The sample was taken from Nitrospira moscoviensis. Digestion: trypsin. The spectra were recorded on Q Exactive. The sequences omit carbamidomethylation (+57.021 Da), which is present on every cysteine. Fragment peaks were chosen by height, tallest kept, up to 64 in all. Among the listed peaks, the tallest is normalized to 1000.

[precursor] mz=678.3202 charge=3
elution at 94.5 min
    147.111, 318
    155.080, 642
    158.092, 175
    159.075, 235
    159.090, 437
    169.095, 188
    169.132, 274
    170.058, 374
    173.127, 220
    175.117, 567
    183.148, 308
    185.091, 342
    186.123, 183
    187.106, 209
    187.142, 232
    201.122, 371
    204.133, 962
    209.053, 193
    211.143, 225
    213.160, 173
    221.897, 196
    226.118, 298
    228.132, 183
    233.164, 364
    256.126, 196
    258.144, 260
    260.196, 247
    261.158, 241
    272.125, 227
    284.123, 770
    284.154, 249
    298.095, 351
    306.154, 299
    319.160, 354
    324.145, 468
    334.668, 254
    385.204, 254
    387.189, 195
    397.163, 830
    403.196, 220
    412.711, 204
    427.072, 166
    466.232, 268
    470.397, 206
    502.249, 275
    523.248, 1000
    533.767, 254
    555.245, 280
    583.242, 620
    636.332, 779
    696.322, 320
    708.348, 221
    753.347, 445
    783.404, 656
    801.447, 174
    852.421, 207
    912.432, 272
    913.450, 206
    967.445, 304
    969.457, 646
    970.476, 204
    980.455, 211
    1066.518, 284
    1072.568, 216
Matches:
1) VCHWLGVDPGEFLGFDGK [secure]
Calculated mass: 2031.9513 Da | Precursor error: -6.1 ppm | Share of listed intensity explained: 60% | Source protein: Helix-turn-helix domain protein (NITMOv2_2937, A0A0K2GFG3) | Residues: 53-70 | Observed mass: 2031.939 Da | Order not fixed by the main ion series: V1-H3
Fragment matches:
147.11: y1
155.08: internal PG
159.09: imm(W)
186.12: y2-H2O
187.11: y2-NH3
204.13: y2
233.16: internal FL-CO
261.16: internal FL
272.13: internal GVD
284.12: internal PGE
298.10: internal CH
319.16: y3
324.15: internal HW
385.20: internal LGVD
397.16: b3
466.23: y4
523.25: y5
533.77: y10^2
555.25: a4
583.24: b4
636.33: y6
696.32: b5
753.35: b6
783.40: y7
852.42: b7
912.43: y8
967.45: b8
969.46: y9
1066.52: y10